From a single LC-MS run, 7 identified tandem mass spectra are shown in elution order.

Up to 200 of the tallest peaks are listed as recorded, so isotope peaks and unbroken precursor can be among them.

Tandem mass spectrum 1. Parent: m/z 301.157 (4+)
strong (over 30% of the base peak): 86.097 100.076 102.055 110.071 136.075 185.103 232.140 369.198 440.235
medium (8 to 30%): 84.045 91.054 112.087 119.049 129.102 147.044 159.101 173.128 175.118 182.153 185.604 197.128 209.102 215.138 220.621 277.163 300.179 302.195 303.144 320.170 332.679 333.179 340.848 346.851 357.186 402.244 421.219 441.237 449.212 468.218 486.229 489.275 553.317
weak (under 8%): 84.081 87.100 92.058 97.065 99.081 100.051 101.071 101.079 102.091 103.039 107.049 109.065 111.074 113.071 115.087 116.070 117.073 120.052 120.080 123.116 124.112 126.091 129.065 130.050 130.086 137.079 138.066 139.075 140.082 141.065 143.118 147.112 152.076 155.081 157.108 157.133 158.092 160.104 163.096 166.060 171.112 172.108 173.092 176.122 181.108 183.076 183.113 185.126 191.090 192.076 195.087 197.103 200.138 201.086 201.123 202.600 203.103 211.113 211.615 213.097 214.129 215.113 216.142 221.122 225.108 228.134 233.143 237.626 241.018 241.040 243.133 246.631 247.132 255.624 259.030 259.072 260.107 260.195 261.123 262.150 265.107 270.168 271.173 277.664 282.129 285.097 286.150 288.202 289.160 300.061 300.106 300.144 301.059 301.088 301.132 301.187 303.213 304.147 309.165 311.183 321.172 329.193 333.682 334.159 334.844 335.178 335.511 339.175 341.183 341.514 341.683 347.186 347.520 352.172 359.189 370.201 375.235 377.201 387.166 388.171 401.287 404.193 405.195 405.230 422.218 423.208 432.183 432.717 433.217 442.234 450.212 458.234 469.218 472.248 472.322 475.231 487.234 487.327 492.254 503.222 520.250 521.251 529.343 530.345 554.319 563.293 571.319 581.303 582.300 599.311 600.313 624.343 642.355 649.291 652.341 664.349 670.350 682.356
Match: YREAELAHGR
ID confidence: very high
Could also be: nothing close
Interpreted peaks: 175.118 = y1, 232.140 = y2, 369.198 = y3, 185.103 = y3(2+), 440.235 = y4, 220.621 = y4(2+), 553.317 = y5, 277.163 = y5(2+), 682.356 = y6, 377.201 = y7(2+), 346.851 = y9(3+), 320.170 = b2, 449.212 = b3, 225.108 = b3(2+), 520.250 = b4, 649.291 = b5, 157.108 = y1-H2O, 158.092 = y1-NH3, 214.129 = y2-H2O, 215.113 = y2-NH3, 352.172 = y3-NH3, 423.208 = y4-NH3, 664.349 = y6-H2O, 332.679 = y6-H2O(2+), 432.717 = y8-H2O(2+), 303.144 = b2-NH3, 152.076 = b2-NH3(2+), 432.183 = b3-NH3, 503.222 = b4-NH3, 421.219 = a3, 492.254 = a4, 157.133 = internal LA-CO, 173.092 = internal EA-CO, 181.108 = internal AH-CO, 183.076 = internal EA-H2O, 185.126 = internal LA, 195.087 = internal HG, 201.086 = internal EA, 209.102 = internal AH, 215.138 = internal EL-CO, 243.133 = internal EL, 286.150 = internal RE, 339.175 = internal REA-H2O, 357.186 = internal REA, 486.229 = internal REAE, 84.045 = imm E-H2O, 86.097 = imm L/I, 102.055 = imm E, 110.071 = imm H, 112.087 = imm R-NH3, 136.075 = imm Y, 87.100 = imm L/I iso1, 111.074 = imm H iso1, 137.079 = imm Y iso1, 176.122 = y1 iso1, 185.604 = y3(2+) iso1, 216.142 = internal EL-CO iso1, 221.122 = y4(2+) iso1, 233.143 = y2 iso1, 277.664 = y5(2+) iso1, 304.147 = b2-NH3 iso1, 321.172 = b2 iso1, 333.179 = y6-H2O(2+) iso1, 333.682 = y6-H2O(2+) iso2, 347.186 = y9(3+) iso1, 347.520 = y9(3+) iso2, 370.201 = y3 iso1, 422.218 = a3 iso1, 433.217 = y8-H2O(2+) iso1, 441.237 = y4 iso1, 450.212 = b3 iso1, 487.234 = internal REAE iso1, 521.251 = b4 iso1, 554.319 = y5 iso1

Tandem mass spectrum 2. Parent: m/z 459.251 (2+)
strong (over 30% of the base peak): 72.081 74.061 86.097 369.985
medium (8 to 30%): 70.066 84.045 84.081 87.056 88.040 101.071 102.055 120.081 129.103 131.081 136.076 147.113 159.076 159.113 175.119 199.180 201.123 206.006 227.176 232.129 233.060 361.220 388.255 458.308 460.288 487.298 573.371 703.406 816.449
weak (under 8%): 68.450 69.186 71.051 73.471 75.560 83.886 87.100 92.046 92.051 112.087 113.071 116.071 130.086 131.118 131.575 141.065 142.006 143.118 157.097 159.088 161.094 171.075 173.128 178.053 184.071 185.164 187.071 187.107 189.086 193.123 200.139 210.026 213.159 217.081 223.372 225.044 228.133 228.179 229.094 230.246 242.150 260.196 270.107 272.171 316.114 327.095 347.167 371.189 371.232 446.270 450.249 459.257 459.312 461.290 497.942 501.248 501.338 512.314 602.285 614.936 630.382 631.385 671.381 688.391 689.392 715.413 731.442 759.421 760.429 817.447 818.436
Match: TGEEIQIK
ID confidence: very high
Could also be: nothing close
Interpreted peaks: 147.113 = y1, 260.196 = y2, 388.255 = y3, 501.338 = y4, 630.382 = y5, 759.421 = y6, 816.449 = y7, 159.076 = b2, 129.103 = y1-H2O, 130.086 = y1-NH3, 371.232 = y3-NH3, 141.065 = b2-H2O, 270.107 = b3-H2O, 74.061 = a1, 131.081 = a2, 450.249 = p-H2O(2+), 316.114 = internal GEE, 84.045 = imm E-H2O, 84.081 = imm K-NH3, 86.097 = imm L/I, 101.071 = imm Q, 102.055 = imm E, 87.100 = imm L/I iso1, 631.385 = y5 iso1, 760.429 = y6 iso1, 817.447 = y7 iso1

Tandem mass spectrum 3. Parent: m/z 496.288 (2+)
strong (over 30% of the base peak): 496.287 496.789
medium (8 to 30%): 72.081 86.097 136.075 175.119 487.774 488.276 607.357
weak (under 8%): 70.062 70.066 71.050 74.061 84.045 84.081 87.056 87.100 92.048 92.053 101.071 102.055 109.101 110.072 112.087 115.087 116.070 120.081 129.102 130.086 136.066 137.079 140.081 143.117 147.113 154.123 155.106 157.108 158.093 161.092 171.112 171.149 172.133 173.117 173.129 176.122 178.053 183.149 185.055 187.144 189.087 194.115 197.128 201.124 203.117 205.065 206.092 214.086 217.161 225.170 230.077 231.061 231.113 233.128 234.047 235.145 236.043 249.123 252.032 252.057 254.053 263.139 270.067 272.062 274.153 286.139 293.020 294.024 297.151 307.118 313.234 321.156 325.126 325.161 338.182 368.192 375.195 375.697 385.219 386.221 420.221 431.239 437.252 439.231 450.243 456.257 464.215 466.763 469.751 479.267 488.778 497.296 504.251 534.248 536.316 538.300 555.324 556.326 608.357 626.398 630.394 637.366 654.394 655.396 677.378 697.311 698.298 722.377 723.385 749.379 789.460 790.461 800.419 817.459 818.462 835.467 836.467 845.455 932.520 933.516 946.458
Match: RLDAVVYR
ID confidence: very high
Could also be: nothing close
Interpreted peaks: 175.119 = y1, 338.182 = y2, 437.252 = y3, 536.316 = y4, 607.357 = y5, 722.377 = y6, 835.467 = y7, 385.219 = b3, 456.257 = b4, 555.324 = b5, 654.394 = b6, 817.459 = b7, 157.108 = y1-H2O, 158.093 = y1-NH3, 321.156 = y2-NH3, 420.221 = y3-NH3, 368.192 = b3-NH3, 439.231 = b4-NH3, 538.300 = b5-NH3, 637.366 = b6-NH3, 626.398 = a6, 789.460 = a7, 487.774 = p-NH3(2+), 496.287 = p(2+), 143.117 = internal AV-CO, 171.112 = internal AV, 235.145 = internal VY-CO, 263.139 = internal VY, 286.139 = internal DAV, 72.081 = imm V, 86.097 = imm L/I, 112.087 = imm R-NH3, 136.075 = imm Y, 87.100 = imm L/I iso1, 137.079 = imm Y iso1, 176.122 = y1 iso1, 386.221 = b3 iso1, 488.276 = p-NH3(2+) iso1, 488.778 = p-NH3(2+) iso2, 496.789 = p(2+) iso1, 556.326 = b5 iso1, 608.357 = y5 iso1, 655.396 = b6 iso1, 723.385 = y6 iso1, 790.461 = a7 iso1, 836.467 = y7 iso1

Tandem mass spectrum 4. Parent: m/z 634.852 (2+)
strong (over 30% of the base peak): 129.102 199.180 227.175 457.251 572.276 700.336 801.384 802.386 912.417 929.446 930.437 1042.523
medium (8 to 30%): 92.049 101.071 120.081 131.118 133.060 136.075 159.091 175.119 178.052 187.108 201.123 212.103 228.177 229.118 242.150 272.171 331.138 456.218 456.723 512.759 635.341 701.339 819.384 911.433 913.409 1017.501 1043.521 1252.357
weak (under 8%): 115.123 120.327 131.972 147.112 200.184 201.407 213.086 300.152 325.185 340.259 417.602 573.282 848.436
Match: LLIQTQDANPR
ID confidence: very high
Could also be: nothing close
Interpreted peaks: 175.119 = y1, 272.171 = y2, 457.251 = y4, 572.276 = y5, 700.336 = y6, 801.384 = y7, 929.446 = y8, 1042.523 = y9, 227.175 = b2, 340.259 = b3, 911.433 = y8-H2O, 912.417 = y8-NH3, 456.218 = y8-H2O(2+), 512.759 = y9-H2O(2+), 199.180 = a2, 212.103 = internal NP, 242.150 = internal IQ, 101.071 = imm Q, 200.184 = a2 iso1, 228.177 = b2 iso1, 456.723 = y8-H2O(2+) iso1, 573.282 = y5 iso1, 701.339 = y6 iso1, 802.386 = y7 iso1, 1043.521 = y9 iso1

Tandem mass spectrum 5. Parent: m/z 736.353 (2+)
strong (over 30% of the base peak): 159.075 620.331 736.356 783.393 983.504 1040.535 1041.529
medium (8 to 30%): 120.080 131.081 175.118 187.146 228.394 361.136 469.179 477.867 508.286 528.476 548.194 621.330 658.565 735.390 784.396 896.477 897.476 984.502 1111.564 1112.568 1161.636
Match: SASDSGALYGSVTTR
ID confidence: high
Could also be: nothing close
Interpreted peaks: 175.118 = y1, 620.331 = y6, 783.393 = y7, 896.477 = y8, 1111.564 = y11, 159.075 = b2, 361.136 = b4, 131.081 = a2, 621.330 = y6 iso1, 784.396 = y7 iso1, 897.476 = y8 iso1, 1112.568 = y11 iso1

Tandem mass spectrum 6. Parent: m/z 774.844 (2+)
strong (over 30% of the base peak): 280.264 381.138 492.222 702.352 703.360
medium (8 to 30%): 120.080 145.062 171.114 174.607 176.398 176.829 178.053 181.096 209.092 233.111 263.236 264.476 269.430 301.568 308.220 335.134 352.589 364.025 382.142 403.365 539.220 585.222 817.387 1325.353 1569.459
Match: [-17.0265]-QPGDFGFDPLNC[+57.0215]AK
ID confidence: high
Could also be: nothing close
Interpreted peaks: 492.222 = y4, 702.352 = y6, 817.387 = y7, 209.092 = b2, 381.138 = b4, 585.222 = b6, 181.096 = a2, 120.080 = imm F, 382.142 = b4 iso1, 703.360 = y6 iso1

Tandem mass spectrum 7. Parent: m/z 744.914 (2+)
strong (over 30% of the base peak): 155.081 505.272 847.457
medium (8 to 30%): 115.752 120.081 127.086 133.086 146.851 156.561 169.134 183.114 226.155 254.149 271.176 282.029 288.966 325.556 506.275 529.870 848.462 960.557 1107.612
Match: GPVQFITQIPNFK
ID confidence: very high
Could also be: nothing close
Interpreted peaks: 505.272 = y4, 847.457 = y7, 960.557 = y8, 1107.612 = y9, 155.081 = b2, 254.149 = b3, 127.086 = a2, 226.155 = a3, 120.081 = imm F, 506.275 = y4 iso1, 848.462 = y7 iso1

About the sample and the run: Sample details: organism: bacterioplankton community (unclassified bacteria); material: seawater, 0.2-3 µm filter fraction (free-living bacteria); setting: coastal North Sea, 1 m depth, spring phytoplankton bloom; time: sampling day 7; time of day: 9 pm (late); fraction: gel slice 20. The sample was digested using trypsin. Fragmentation was carried out by HCD, with Q Exactive as the instrument.